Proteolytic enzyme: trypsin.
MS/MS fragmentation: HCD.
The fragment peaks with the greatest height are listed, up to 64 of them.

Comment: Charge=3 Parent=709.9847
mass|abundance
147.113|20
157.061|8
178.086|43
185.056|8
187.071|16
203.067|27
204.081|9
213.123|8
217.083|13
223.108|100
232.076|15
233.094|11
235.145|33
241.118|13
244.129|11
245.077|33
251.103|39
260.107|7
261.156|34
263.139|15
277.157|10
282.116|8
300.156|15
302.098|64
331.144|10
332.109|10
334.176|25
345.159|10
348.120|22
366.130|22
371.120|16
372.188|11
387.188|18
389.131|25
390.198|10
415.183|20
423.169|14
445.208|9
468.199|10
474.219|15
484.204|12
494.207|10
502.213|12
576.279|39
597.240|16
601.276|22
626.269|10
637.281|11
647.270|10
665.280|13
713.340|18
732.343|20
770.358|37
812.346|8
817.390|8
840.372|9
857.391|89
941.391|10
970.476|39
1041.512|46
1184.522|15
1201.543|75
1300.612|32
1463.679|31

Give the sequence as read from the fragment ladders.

With m/z 709.9847 and charge 3+, the precursor has a neutral mass of 2126.932 Da.

From the C-terminus, the y series, with water plus one proton (19.018) as its origin:
y1 147.113: +128.095 = K
y2 261.156: +114.043 = N
y3 390.198: +129.042 = E
y4 576.279: +186.081 = W
y5 713.340: +137.061 = H
y6 770.358: +57.018 = G
y7 857.391: +87.033 = S
y8 970.476: +113.085 = L/I
y9 1041.512: +71.036 = A
y10 1201.543: +160.031 = C(+57.02)
y11 1300.612: +99.069 = V
y12 1463.679: +163.067 = Y
Step from the last y ion to MH+: 664.26 = an unassigned stretch

Stepping through the b ions from the N-terminus, beginning from a proton (1.007):
b2 251.103: +250.096 = a gap (could be S + Y, in either order)
b3 366.130: +115.027 = D
b? 665.280: +299.150 = a gap (could be L/I + W, in either order)

So far the sequence reads [250.096]D[299.150]YVC(cam)ALSGHWENK, with masses in place of the unread parts. Read L as L or I.

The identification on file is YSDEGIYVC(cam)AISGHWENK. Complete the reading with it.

YS weighs 250.095, for the gap of 250.096.
EGI weighs 299.148, for the gap of 299.150.
Calculated mass 2126.937 Da; observed 2126.932 Da.

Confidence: 99%
Fragment annotation: 147.113 y1, 185.056 int(SD-H2O), 187.071 int(EG), 203.067 int(SD), 204.081 int(C(cam)A-CO), 217.083 int(DE-CO), 223.108 a2, 232.076 int(C(cam)A), 233.094 b2-H2O, 235.145 int(YV-CO), 244.129 y2-NH3, 245.077 int(DE), 251.103 b2, 260.107 int(VC(cam)), 261.156 y2, 263.139 int(YV), 277.157 int(IY), 300.156 int(EGI), 302.098 int(DEG), 331.144 int(VC(cam)A), 332.109 int(SDE), 334.176 int(GIY), 345.159 int(C(cam)AI), 348.120 b3-H2O, 366.130 b3, 372.188 y3-H2O, 389.131 int(SDEG), 390.198 y3, 415.183 int(DEGI), 423.169 int(YVC(cam)), 468.199 int(SGHW), 494.207 int(YVC(cam)A), 576.279 y4, 601.276 y10++, 637.281 a6, 647.270 b6-H2O, 665.280 b6, 713.340 y5, 732.343 y12++, 770.358 y6, 817.390 y14++, 840.372 y7-NH3, 857.391 y7, 970.476 y8, 1041.512 y9, 1184.522 y10-NH3, 1201.543 y10, 1300.612 y11, 1463.679 y12